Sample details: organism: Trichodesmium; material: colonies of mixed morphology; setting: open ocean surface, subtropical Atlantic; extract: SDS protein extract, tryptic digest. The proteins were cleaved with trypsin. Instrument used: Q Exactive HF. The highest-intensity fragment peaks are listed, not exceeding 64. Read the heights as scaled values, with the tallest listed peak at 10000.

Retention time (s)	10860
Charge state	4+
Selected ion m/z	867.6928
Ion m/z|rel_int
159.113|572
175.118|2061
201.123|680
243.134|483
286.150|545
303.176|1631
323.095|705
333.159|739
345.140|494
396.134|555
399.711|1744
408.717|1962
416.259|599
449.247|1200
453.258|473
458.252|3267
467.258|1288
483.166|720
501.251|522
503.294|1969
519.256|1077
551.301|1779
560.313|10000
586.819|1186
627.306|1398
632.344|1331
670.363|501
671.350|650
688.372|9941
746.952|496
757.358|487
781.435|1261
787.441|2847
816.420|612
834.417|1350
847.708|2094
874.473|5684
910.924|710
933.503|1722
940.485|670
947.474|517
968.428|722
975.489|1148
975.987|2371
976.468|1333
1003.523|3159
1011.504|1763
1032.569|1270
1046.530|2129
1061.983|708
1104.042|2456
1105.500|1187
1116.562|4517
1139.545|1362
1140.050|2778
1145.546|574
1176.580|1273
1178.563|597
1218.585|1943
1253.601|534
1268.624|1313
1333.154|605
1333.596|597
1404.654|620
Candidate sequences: {"[+57.0215]-M[+15.9949]KSVLSTTVASADLAGRFPSGSDLESVQGSLQR": "35%", "M[+15.9949]K[+57.0215]SVLSTTVASADLAGRFPSGSDLESVQGSLQR": "5%", "other": "60%"}
The fragments leave the site open.
Precursor neutral mass: 3466.742 Da
Fragment assignments (best match): 560.313: y5 | 688.372: y6 | 874.473: y8 | 458.252: int GRFP | 1003.523: y9 | 787.441: y7 | 175.118: y1 | 503.294: y4 | 303.176: y2 | 632.344: b5 | 1176.580: b23^2+ | 519.256: b4 | 333.159: b2 | 201.123: int LS | 671.350: y6-17 | 416.259: y3 | 286.150: y2-17 | 501.251: b4-18 | 670.363: y6-18 | 345.140: int ASAD | 243.134: int LE